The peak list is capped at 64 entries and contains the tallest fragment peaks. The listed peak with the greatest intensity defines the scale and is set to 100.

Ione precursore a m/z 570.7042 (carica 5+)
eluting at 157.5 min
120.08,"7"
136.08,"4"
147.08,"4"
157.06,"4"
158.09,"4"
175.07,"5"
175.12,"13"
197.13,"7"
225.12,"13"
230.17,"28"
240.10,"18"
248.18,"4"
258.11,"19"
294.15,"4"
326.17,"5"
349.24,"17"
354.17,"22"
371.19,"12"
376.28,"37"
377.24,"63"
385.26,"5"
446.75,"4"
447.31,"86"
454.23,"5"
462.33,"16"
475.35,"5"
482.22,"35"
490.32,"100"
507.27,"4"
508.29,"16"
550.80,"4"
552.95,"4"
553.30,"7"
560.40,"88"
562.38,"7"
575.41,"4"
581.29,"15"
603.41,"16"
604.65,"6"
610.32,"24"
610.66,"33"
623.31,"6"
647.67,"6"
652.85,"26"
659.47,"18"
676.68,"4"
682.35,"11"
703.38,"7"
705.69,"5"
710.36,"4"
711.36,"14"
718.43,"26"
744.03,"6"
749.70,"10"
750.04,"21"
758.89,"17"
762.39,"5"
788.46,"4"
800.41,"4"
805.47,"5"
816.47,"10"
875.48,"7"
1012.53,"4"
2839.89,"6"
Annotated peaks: {"b2": 490.32, "b1": 377.24, "y16^3+ M+1": 610.66, "whole tag": 230.17, "b4": 718.43, "y11^2+": 652.85, "y16^3+": 610.32, "y20^3+ M+1": 750.04, "y13^2+": 758.89, "a1": 349.24, "b3": 603.41, "y4": 508.29, "a2": 462.33, "y19^3+": 711.36, "y1": 175.12, "y18^3+": 682.35, "y20^3+": 749.70, "y7-NH3": 875.48, "imm(F)": 120.08, "y5": 623.31, "SS internal": 175.07, "y6-NH3": 762.39, "b5": 805.47, "y9^2+": 550.80, "SS-CO internal": 147.08, "y12^2+": 710.36, "a3": 575.41, "SS-H2O internal": 157.06, "y8-NH3": 1012.53, "y1-NH3": 158.09, "y7^2+": 446.75}
Match: [TMT6plex]-FLIDSSEGVRPDGFAHIRDFVSR [99%]
Monoisotopic mass: 2848.4823 Da; Error: +0.8 ppm; Intensity explained: 52%; Cleavages seen: 14 of 22; Protein: Collagen alpha-3(VI) chain (COL6A3, P12111); Order not fixed by the main ion series: S6-E7, G8-R10, G13-F14, A15-H16, I17-R18, F20-S22

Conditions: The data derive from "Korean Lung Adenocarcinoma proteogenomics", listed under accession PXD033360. Taxon: Homo sapiens. The sample: material: lung tissue; clinical group: never-smoker lung adenocarcinoma without EGFR or ALK alteration; extract: tryptic peptides, high-pH reversed-phase fraction, global proteome; fraction: 13. Enzymatic digestion was performed using trypsin. The spectra come from Q Exactive, and fragmentation was by HCD.